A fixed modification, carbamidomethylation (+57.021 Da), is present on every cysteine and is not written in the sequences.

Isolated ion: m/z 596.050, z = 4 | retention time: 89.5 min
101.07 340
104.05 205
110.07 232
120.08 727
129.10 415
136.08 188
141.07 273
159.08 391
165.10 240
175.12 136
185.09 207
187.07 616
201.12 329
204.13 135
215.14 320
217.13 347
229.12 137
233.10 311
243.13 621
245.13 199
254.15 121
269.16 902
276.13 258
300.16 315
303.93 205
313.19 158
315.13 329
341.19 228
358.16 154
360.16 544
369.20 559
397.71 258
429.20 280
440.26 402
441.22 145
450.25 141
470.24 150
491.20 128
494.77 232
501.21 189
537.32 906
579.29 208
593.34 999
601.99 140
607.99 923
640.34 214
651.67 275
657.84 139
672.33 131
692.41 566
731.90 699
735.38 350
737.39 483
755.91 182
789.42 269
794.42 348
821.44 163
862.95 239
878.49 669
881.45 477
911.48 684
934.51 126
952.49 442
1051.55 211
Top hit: ADIEMPFDPSKVVASGPGLEHGK - 99%
Modifications: none
Molecular formula: C105H165N27O34S
Monoisotopic mass: 2380.1733 Da
Intensity explained: 60%
Cleavages seen: 16 of 22
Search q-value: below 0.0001
Protein match: Filamin-B (Flnb, Q80X90)
Measured neutral mass: 2380.171 Da
Order taken from the database: A1-D2, P9-V12, G18-L19, G22-K23
Peak annotations: immonium M (104.05); immonium H (110.07); immonium F (120.08); y1-H2O+ (129.10); a2+ (159.08); internal-PS (185.09); b2+ (187.07); internal-DI-CO (201.12); y2+ (204.13); internal-IE-CO (215.14); internal-PF-CO (217.13); internal-DI (229.12); internal-IE (243.13); internal-PF (245.13); b3+ (300.16); internal-PSK (313.19); y3+ (341.19); internal-DIE (358.16); internal-PFD (360.16); y7++ (369.20); y8++ (397.71); b4+ (429.20); y4+ (470.24); internal-MPFD (491.20); y18+++ (607.99); y6+ (640.34); y19+++ (651.67); internal-PFDPSK (672.33); y15++ (731.90); y7+ (737.39); y16++ (789.42); y8+ (794.42); y17++ (862.95); y9+ (881.45); y18++ (911.48); y10+ (952.49); y11+ (1051.55)
Apparently also in the isolation window: DAQWVGFITR, 2+, precursor 596.80. Ions: y1+ (175.12); b3+ (315.13); y5+ (593.34); y6+ (692.41); y7+ (878.49)

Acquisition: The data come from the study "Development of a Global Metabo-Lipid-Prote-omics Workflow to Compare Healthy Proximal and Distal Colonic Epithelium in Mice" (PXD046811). The sample analysed here came from Mus musculus. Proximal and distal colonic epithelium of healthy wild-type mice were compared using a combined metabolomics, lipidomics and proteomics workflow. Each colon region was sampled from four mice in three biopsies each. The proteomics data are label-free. Recorded for this sample: genotype: wild type; health: healthy. Protein digestion was performed with trypsin. Acquired on Q Exactive HF-X with HCD.